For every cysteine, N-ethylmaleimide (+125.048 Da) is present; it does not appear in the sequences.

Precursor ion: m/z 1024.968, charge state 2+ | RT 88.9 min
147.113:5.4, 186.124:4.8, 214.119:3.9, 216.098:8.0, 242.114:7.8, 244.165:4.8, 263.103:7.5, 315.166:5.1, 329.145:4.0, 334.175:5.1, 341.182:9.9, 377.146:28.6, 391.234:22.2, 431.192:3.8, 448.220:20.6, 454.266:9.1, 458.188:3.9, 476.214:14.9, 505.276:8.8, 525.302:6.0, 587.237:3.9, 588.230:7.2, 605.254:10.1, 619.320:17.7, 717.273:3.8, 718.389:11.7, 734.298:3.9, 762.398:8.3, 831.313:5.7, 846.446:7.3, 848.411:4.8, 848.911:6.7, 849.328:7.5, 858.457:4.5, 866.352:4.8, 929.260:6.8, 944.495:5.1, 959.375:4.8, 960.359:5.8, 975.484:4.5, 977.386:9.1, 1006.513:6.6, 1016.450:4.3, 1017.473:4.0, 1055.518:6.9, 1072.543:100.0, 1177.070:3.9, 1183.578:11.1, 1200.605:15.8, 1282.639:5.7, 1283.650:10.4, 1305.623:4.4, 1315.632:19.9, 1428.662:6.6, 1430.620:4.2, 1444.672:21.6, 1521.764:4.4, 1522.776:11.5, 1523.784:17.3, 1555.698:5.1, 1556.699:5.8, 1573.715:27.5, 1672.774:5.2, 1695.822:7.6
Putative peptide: FDNVEEDQPEQVNNPFK (0.99)
Bond coverage: 14 of 16
Source protein: NOL1/NOP2/Sun domain family member 4 (l(2)10685, Q9VPX3)
Organism: Drosophila melanogaster
Measured neutral mass: 2047.921 Da
Identified fragments:
mz,ion
147.11,y1+
391.23,y3+
505.28,y4+
619.32,y5+
718.39,y6+
846.45,y7+
975.48,y8+
1072.54,y9+
1200.61,y10+
1315.63,y11+
1444.67,y12+
1573.72,y13+
1672.77,y14+
263.10,b2+
377.15,b3+
476.21,b4+
605.25,b5+
734.30,b6+
849.33,b7+
977.39,b8+
1430.62,b12+
1055.52,y9-NH3+
1183.58,y10-NH3+
1555.70,y13-H2O+
1556.70,y13-NH3+
588.23,b5-NH3+
717.27,b6-NH3+
831.31,b7-H2O+
959.38,b8-H2O+
960.36,b8-NH3+
448.22,a4+
1016.45,precursor-NH3++
186.12,int. NV-CO
214.12,int. NV
329.15,int. DNV
458.19,int. DNVE

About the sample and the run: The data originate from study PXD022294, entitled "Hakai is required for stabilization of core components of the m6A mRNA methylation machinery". Material from Drosophila melanogaster was analysed. Sample conditions: strain: S2R+; material: cells; silac mix: Hakai knockdown (heavy) vs lacZ control knockdown (light), forward. Proteolysis was carried out with trypsin. Spectra were recorded on Q Exactive Plus using HCD fragmentation.